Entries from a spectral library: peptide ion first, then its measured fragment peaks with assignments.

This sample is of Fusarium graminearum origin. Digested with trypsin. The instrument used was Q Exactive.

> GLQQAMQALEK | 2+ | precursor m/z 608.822
84.045 481 immonium E-H2O
84.082 214 immonium K-NH3
86.097 954 immonium L/I
101.072 868 immonium Q
110.072 133
120.081 238
129.066 125
129.103 260 y1-H2O
130.087 171 y1-NH3
136.076 142
143.118 999 a2
146.093 90
147.113 315 y1
171.113 387 b2
225.043 122
239.095 126
239.115 88
240.098 281
242.151 116 internal-LQ
257.125 172 internal-QQ
258.145 192 y2-H2O
276.156 205 y2
299.172 242 b3
311.135 243
331.144 225 internal-QAM
389.240 163 y3
402.181 124 internal-AMQA
442.176 88
460.278 316 y4
506.252 116
513.215 118
514.765 431 y9-H2O^2
571.313 140 y5-NH3
588.338 164 y5
719.378 378 y6
790.414 587 y7
900.469 88 y8-H2O
901.451 215 y8-NH3
918.473 306 y8
1029.510 145 y9-NH3
How sure: 0.99